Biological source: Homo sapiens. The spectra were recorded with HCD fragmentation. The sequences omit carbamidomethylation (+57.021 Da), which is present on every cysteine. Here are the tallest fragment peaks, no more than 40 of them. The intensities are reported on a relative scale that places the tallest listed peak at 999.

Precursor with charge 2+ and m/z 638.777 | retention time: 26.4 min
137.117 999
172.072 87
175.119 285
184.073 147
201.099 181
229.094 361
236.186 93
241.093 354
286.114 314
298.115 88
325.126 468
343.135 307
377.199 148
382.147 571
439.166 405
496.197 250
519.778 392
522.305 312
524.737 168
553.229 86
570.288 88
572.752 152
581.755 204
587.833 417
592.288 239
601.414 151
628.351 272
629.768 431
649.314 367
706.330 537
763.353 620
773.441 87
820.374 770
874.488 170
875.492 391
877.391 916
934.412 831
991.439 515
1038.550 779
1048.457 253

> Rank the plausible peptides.
#1 GGGGGGGGGGGGGGTAMR, 99%

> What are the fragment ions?
172.072 = b3+ | 175.119 = y1+ | 201.099 = a4+ | 229.094 = b4+ | 286.114 = b5+ | 325.126 = b6-H2O+ | 343.135 = b6+ | 377.199 = y3+ | 382.147 = b7-H2O+ | 439.166 = b8-H2O+ | 496.197 = b9-H2O+ | 524.737 = y14++ | 572.752 = y16-H2O++ | 581.755 = y16++ | 592.288 = y6+ | 629.768 = precursor-H2O++ | 649.314 = y7+ | 706.330 = y8+ | 763.353 = y9+ | 820.374 = y10+ | 877.391 = y11+ | 934.412 = y12+ | 991.439 = y13+ | 1048.457 = y14+

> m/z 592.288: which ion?
m/z 592.288 is y6+: the last 6 residues (GGTAMR), charge 1+.

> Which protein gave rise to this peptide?
Calpain small subunit 1 (CAPNS1, P04632), residues 43 to 60.

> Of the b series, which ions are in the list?
b3, b4, b5 and b6.

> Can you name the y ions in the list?
y1, y3, y6, y7, y8, y9, y10, y11, y12, y13, y14 and y16.